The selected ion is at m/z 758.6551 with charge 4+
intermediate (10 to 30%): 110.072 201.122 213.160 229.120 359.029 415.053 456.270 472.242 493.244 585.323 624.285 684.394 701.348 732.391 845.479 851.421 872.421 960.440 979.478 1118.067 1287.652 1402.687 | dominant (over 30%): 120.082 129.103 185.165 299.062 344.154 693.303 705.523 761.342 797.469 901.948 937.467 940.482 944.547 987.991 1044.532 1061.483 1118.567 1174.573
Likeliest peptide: VIKDIDIFITATGNKDIITAQHMSQMK, very strong
Elemental formula: C133H223N35O41S2; Theoretical neutral mass: 3030.5882 Da; Mass error: +1.0 ppm; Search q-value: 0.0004; From protein: Adenosylhomocysteinase (GSPATT00004317001, A0BCF6); Location: 307-333; Protein's organism: Paramecium tetraurelia; Order taken from the database: V1-I2, K3-D6, G13-K15, A20-Q21, S24-K27
Peak identities: y18++ at 987.991, y1-H2O at 129.103, a2 at 185.165, y9 at 1061.483, imm. F at 120.082, y17++ at 937.467, y16++ at 901.948, y6 at 761.342, y19++ at 1044.532, b8 at 944.547, y25+++ at 940.482, int(ATGN) at 344.154, y10 at 1174.573, y20++ isotope at 1118.567, y5 at 624.285, y15++ at 851.421, y4 at 493.244, int(DI-CO) at 201.122, y8 at 960.440, y18-NH3++ at 979.478, y12 at 1402.687, y11 at 1287.652, y20++ at 1118.067, imm. H at 110.072, b6 at 684.394, int(DI) at 229.120, int(KDID) at 472.242, b2 at 213.160

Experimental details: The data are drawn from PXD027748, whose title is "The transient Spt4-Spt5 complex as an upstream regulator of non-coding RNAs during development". This one is from Paramecium tetraurelia. Recorded for this sample: material: whole-cell extract; time: beginning of sexual cycle (meiosis); medium: WGP medium, then starved; extract: anti-FLAG immunoprecipitate. The proteins had been digested by trypsin. The measurements were made on Q Exactive.